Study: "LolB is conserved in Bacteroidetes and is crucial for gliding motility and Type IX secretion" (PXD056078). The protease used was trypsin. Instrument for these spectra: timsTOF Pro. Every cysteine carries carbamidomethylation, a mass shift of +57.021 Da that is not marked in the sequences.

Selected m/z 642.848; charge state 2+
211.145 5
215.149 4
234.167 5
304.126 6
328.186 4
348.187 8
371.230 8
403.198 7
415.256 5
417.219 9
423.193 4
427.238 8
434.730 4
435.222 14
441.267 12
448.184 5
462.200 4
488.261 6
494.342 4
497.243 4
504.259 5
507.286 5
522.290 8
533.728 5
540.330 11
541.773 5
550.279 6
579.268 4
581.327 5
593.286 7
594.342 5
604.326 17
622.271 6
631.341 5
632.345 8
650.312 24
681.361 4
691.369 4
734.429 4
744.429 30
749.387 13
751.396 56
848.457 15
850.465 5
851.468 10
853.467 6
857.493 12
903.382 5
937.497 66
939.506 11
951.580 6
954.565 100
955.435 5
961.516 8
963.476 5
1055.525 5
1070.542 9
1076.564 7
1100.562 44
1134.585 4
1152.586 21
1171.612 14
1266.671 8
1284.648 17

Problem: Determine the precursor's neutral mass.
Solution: Neutral mass = 2 × (m/z − 1.00728) = 1283.681 Da.

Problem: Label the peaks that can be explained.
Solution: b3 at 348.187; b4 at 435.222; y9-18^2 at 541.773; y5 at 604.326; b6 at 681.361; y6 at 751.396; y7 at 850.465; y8 at 937.497; y9 at 1100.562; y10 at 1171.612

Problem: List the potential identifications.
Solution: LAYSVFEQSIK
ID confidence: 99%

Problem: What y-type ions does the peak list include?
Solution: y5, y6, y7, y8, y9 and y10.

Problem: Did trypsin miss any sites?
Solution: None present.

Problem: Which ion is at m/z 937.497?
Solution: m/z 937.497, ion y8, the last 8 residues (SVFEQSIK), charge 1+.

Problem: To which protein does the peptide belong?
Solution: DUF4254 domain-containing protein (SAMN05444388_101901, A0A1M6PUS6), residues 5 to 15 (shared; other genes: 1).